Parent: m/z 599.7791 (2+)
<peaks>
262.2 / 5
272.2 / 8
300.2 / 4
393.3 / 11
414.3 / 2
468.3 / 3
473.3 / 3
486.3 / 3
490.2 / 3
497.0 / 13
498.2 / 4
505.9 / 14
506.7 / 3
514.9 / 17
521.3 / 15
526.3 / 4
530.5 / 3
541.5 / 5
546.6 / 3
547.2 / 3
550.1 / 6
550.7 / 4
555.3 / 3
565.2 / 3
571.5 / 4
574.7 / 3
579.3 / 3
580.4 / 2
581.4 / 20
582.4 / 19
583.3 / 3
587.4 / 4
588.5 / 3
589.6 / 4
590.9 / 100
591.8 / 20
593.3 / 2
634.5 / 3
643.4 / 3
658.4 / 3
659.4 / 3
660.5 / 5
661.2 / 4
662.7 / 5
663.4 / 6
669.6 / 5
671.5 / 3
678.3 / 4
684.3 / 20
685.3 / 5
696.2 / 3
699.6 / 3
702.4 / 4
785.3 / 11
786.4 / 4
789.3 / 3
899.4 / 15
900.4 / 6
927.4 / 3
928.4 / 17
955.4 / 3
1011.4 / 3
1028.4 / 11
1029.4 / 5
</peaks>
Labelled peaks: y2+ +SR at 262.2, y4+ +QM at 521.3, y5+ +Y at 684.3, y6+ +T at 785.3, y7+ +N at 899.4, y8+ +E at 1028.4, y8++ at 514.9, b3+ +VAE at 300.2, b4+ +N at 414.3, b6+ +TY at 678.3, y8-NH3+ at 1011.4, y8-H2O++ at 505.9, b7-NH3+ at 789.3, a3+ at 272.2, y3+ or y6++ at 393.3, parent-H2O++ at 590.9, y5+ isotope at 685.3, y6+ isotope at 786.4, y7+ isotope at 900.4, y8+ isotope at 1029.4
Leading candidate: VAENTYQMSR
Confidence in the match: high, 99%
Modifications: none
Chemical formula: C49H79N15O18S
Calculated mass: 1197.5448 Da
Explained intensity: 54%
Bonds covered: 6 of 9
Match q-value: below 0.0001
Stretches of unproven order: V1-A2, Q7-M8, S9-R10

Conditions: Origin (species): Magallana gigas. Conditions of this sample: material: gill mitochondria; extract: phosphoprotein-enriched mitochondrial proteins. enzyme=trypsin. Fragment m/z values are accurate only to about 0.5.